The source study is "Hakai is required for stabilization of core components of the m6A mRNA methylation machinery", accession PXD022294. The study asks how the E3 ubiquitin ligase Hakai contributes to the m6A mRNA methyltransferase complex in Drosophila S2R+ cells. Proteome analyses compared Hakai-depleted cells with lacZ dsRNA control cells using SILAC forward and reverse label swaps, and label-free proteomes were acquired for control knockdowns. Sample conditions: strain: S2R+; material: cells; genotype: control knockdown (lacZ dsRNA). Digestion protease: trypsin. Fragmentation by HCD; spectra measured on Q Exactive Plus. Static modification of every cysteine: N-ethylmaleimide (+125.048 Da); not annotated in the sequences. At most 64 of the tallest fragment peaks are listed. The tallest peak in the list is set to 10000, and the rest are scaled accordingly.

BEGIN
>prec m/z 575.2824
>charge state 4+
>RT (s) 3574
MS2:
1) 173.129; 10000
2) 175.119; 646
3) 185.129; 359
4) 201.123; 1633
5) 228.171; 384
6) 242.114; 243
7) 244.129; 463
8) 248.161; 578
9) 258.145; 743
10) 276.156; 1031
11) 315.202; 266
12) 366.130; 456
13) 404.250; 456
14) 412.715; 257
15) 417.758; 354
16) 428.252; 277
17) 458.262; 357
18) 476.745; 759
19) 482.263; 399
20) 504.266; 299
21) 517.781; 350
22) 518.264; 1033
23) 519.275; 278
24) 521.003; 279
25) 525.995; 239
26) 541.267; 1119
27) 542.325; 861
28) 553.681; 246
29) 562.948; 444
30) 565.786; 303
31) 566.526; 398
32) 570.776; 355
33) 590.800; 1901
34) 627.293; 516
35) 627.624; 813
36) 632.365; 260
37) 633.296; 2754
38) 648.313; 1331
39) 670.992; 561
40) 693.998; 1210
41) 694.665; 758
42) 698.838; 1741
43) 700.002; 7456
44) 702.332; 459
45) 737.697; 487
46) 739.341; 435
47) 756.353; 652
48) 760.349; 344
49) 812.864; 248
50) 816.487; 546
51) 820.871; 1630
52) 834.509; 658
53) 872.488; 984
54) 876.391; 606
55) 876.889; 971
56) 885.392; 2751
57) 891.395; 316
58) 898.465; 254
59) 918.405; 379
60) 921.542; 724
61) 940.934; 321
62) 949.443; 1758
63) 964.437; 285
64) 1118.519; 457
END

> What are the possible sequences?
SISLKEEDTDVEQHQNNRR
Reliability: 99%

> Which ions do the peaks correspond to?
173.129 -> a(2)+ | 700.002 -> y(17)+++ | 633.296 -> y(15)+++ | 885.392 -> y(14)++ | 590.800 -> y(9)++ | 949.443 -> y(15)++ | 698.838 -> y(11)++ | 201.123 -> b(2)+ | 820.871 -> y(13)++ | 648.313 -> y(10)++ | 541.267 -> y(8)++ | 876.889 -> y(14)-NH3++ | 476.745 -> y(7)++ | 258.145 -> internal KE | 756.353 -> y(12)++ | 175.119 -> y(1)+ | 876.391 -> y(14)-H2O++ | 670.992 -> y(16)+++ | 737.697 -> y(18)+++ | 1118.519 -> b(10)+ | 458.262 -> internal SLKE | 570.776 -> parent-H2O++++ | 940.934 -> y(15)-NH3++ | 412.715 -> y(6)++